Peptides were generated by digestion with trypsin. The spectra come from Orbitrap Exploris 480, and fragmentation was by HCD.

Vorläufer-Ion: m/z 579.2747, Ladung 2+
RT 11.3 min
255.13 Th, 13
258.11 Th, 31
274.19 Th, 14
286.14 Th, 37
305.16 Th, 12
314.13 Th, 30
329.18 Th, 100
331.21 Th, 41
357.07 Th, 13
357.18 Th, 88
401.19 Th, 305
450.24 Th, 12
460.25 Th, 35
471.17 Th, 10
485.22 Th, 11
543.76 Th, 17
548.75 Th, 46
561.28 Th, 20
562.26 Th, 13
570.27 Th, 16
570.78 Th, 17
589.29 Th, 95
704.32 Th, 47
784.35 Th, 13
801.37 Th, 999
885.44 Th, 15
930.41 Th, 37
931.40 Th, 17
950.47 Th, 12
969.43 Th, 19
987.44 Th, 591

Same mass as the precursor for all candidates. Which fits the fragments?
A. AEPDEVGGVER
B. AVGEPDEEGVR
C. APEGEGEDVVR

B
Series b and y, matched ions: 2 for A, 11 for B and 2 for C.

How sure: 99%
Peak labels: 801.37: y(7), 987.44: y(9), 401.19: y(7)^2, 329.18: a(4), 589.29: y(5), 357.18: b(4), 704.32: y(6), 331.21: y(3), 930.41: y(8), 286.14: internal VGE, 460.25: y(4), 969.43: y(9)-H2O, 570.78: p-H2O^2 isotope, 543.76: y(10)^2, 570.27: p-H2O^2, 274.19: y(2), 784.35: y(7)-NH3, 485.22: y(9)-H2O^2, 471.17: internal EPDE